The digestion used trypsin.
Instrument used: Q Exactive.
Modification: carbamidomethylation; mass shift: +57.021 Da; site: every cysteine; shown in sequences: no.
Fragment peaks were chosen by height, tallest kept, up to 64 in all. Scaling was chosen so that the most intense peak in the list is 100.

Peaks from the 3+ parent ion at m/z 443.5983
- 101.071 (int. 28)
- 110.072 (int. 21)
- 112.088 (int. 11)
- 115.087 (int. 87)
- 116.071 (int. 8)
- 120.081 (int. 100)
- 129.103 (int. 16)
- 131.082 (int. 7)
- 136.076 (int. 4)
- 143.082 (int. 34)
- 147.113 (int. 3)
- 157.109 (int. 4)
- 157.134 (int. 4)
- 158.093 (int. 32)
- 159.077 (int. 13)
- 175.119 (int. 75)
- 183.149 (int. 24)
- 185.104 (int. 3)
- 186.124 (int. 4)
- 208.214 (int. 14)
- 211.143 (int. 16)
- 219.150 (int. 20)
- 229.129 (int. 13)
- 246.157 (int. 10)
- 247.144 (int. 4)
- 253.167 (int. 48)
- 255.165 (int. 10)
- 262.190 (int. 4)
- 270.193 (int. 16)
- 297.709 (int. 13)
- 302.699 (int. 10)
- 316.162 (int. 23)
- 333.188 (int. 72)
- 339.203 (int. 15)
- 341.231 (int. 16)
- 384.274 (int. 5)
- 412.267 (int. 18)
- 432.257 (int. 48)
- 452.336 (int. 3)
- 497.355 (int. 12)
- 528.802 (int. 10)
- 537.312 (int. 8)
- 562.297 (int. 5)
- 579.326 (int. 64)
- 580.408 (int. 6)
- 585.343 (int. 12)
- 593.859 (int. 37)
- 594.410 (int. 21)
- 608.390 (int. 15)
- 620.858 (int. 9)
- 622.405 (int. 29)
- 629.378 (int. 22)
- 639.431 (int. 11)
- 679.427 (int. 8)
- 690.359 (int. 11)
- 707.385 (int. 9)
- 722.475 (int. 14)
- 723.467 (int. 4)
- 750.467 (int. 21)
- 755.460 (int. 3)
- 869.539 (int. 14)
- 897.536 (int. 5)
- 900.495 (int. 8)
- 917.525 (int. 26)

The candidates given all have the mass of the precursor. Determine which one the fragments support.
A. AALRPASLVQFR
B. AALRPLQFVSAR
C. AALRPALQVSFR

It's B: AALRPLQFVSAR. For the b and y ions, the match counts are 8 for A, 16 for B and 8 for C.

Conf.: almost certain, 99%
Interpreted peaks:
- imm(F), 120.081
- a2, 115.087
- y1, 175.119
- y3, 333.188
- y5, 579.326
- y4, 432.257
- y10^2, 593.859
- b2, 143.082
- y1-NH3, 158.093
- b6, 622.405
- imm(Q), 101.071
- y8, 917.525
- internal PL-CO, 183.149
- y3-NH3, 316.162
- y11^2, 629.378
- a6, 594.410
- b7, 750.467
- internal FV-CO, 219.150
- b4, 412.267
- internal ALR, 341.231
- internal PL, 211.143
- internal LR, 270.193
- internal PLQ, 339.203
- a8, 869.539
- internal SA, 159.077
- y2-NH3, 229.129
- y10-NH3^2, 585.343
- y6-NH3, 690.359
- imm(R-NH3), 112.088
- y2, 246.157
- y9-NH3^2, 528.802
- b5^2, 255.165
- b6-H2O^2, 302.699
- y11-NH3^2, 620.858
- y6, 707.385
- y8-NH3, 900.495
- y9^2, 537.312
- internal SA-CO, 131.082
- b8, 897.536
- a4, 384.274
- y5-NH3, 562.297
- internal FV, 247.144
- y1-H2O, 157.109